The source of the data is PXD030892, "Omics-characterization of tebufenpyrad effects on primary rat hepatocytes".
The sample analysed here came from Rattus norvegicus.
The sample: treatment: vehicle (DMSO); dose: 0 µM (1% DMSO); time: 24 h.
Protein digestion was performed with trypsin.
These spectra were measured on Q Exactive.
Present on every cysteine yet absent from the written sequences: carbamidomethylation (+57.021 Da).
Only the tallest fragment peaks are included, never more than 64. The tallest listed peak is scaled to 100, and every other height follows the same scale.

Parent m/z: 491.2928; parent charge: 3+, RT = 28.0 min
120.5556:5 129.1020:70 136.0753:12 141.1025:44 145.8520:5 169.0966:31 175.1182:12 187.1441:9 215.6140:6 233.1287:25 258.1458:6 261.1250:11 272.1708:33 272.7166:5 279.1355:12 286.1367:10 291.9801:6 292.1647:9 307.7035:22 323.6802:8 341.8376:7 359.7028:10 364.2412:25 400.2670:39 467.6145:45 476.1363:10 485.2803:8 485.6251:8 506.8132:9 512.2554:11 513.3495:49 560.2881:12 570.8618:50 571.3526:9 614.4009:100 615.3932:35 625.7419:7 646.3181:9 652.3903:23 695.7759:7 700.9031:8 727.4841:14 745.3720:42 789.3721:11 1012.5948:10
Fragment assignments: [(136.0753, "imm(Y)"), (141.1025, "a2"), (169.0966, "b2"), (175.1182, "y1"), (233.1287, "internal PY-CO"), (261.1250, "internal PY"), (272.1708, "y2"), (286.1367, "internal GEV"), (292.1647, "internal YK"), (307.7035, "y5^2"), (364.2412, "y6^2"), (400.2670, "y3"), (467.6145, "y12^3"), (485.2803, "precursor-H2O^3"), (485.6251, "precursor-NH3^3"), (506.8132, "y9^2"), (513.3495, "y4"), (570.8618, "y10^2"), (614.4009, "y5"), (646.3181, "b6"), (652.3903, "y11^2"), (700.9031, "y12^2"), (727.4841, "y6"), (1012.5948, "y9")]
Proposed peptides:
#1 APYKGEVITLKPR [0.99]
Modifications: none
Theoretical neutral mass: 1470.8558 Da
Explained intensity: 67%
Bonds covered: 11 of 12
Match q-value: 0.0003
Protein: Dihydropyrimidinase (Dpys, Q63150)
Location: 491-503
Species: Rattus norvegicus
Observed mass: 1470.857 Da
Residues whose order the peaks leave open: G5-E6